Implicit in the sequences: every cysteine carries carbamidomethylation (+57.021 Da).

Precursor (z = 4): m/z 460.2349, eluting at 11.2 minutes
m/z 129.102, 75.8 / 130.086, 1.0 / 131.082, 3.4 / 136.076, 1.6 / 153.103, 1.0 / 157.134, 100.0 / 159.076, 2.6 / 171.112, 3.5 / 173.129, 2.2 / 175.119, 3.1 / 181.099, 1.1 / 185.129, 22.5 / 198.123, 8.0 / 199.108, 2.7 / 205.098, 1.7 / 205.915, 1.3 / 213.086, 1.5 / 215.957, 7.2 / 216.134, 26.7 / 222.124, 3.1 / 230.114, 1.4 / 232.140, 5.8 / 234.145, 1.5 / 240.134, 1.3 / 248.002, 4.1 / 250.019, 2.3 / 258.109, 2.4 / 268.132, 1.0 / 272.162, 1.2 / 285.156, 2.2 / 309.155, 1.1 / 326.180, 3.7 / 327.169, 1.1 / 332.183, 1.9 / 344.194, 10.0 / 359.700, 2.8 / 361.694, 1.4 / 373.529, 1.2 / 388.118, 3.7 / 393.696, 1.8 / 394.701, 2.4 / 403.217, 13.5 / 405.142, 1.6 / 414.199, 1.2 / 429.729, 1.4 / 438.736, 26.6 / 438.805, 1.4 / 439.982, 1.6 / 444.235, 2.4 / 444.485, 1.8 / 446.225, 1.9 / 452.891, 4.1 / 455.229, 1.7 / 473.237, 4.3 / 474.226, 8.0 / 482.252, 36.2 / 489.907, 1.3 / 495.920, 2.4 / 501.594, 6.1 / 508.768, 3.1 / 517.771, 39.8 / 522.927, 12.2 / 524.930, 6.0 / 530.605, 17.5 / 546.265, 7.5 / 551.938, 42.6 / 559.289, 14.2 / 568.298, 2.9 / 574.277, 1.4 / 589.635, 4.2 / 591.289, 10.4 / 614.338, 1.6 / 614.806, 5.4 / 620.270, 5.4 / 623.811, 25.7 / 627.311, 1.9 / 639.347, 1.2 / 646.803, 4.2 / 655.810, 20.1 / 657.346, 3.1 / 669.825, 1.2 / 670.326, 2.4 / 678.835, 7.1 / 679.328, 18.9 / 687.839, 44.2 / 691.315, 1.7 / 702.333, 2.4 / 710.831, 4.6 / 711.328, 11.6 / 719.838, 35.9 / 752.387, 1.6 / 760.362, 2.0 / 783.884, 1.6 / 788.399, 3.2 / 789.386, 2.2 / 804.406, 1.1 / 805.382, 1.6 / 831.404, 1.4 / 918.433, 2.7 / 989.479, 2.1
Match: ALSKQEM[Oxidation]ASASSSQR[Dimethyl]GR
Assignment confidence: 85%
Modified residues: oxidation on M7 and dimethylation on R15
Molecular formula: C72H128N26O28S
Monoisotopic mass: 1836.9112 Da
Explained intensity: 69%
Cleavages seen: 13 of 16
Neutral mass: 1836.910 Da
Assignments:
internal-AS-CO 131.082
a2 157.134
internal-AS 159.076
y1 175.119
b2 185.129
internal-SK-H2O 198.123
internal-SK 216.134
internal-ASA 230.114
y2 232.140
y6 3+ 240.134
internal-QE 258.109
b3 272.162
internal-SKQ-H2O 326.180
internal-SKQ 344.194
y6 2+ 359.700
b7-H2O 2+ 393.696
y7-NH3 2+ 394.701
y7 2+ 403.217
internal-QEM[Oxidation] 405.142
y8-H2O 2+ 429.729
y8 2+ 438.736
precursor-CH4SO 4+ 444.235
precursor-CH4SO 4+ isotope 444.485
internal-SKQE 473.237
y9 2+ 482.252
y10-H2O 2+ 508.768
y10 2+ 517.771
y14 3+ 522.927
y15 3+ 551.938
y11-CH4SO 2+ 559.289
y16 3+ 589.635
y11 2+ 591.289
y5-NH3 614.338
y12-CH4SO 2+ 623.811
b6-H2O 639.347
y12-H2O 2+ 646.803
y12 2+ 655.810
y13-CH4SO 2+ 687.839
y13-H2O 2+ 710.831
y13-NH3 2+ 711.328
y13 2+ 719.838
y14 2+ 783.884
y7-NH3 788.399

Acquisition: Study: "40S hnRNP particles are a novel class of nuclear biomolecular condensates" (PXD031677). The material is from Homo sapiens. Digested with trypsin.